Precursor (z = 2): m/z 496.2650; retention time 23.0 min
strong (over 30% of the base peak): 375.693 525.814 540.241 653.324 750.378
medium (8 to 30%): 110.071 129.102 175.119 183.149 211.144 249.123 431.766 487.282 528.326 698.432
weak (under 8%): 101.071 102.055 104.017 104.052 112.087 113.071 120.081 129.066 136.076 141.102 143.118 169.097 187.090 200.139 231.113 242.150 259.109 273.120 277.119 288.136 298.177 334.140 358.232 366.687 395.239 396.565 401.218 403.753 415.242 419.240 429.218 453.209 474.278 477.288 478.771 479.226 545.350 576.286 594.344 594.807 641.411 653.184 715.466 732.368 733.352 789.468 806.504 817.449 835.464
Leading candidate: AGIPLSYDR (99%)
Modifications: none
Elemental formula: C44H70N12O14
Calculated mass: 990.5134 Da
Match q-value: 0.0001
From protein: Flotillin-like protein FloA (floA, B2UQ16)
Position in protein: 111-119
Order taken from the database: A1-G2, Y7-D8
Peak annotations: 750.38 y(6); 375.69 y(6)++; 540.24 y(4); 653.32 y(5); 175.12 y(1); 183.15 IP-CO internal; 211.14 IP internal; 366.69 y(6)-H2O++; 242.15 b(3); 733.35 y(6)-NH3; 453.21 y(3); 136.08 imm. Y; 732.37 y(6)-H2O; 112.09 imm. R-NH3; 298.18 PLS internal; 101.07 a(2); 273.12 y(2)-NH3; 129.07 b(2)

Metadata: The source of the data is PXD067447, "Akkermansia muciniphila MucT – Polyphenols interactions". Sampled organism(s): Akkermansia muciniphila ATCC BAA-835. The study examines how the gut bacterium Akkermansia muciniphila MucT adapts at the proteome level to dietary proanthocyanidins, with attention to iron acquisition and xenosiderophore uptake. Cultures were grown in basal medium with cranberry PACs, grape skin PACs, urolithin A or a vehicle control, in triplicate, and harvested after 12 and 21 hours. Recorded for this sample: strain: MucT (ATCC BAA-835); material: cells; medium: basal medium; treatment: vehicle control; time: 12 h. Protein cleavage by trypsin. Instrument: Orbitrap Exploris 480, HCD.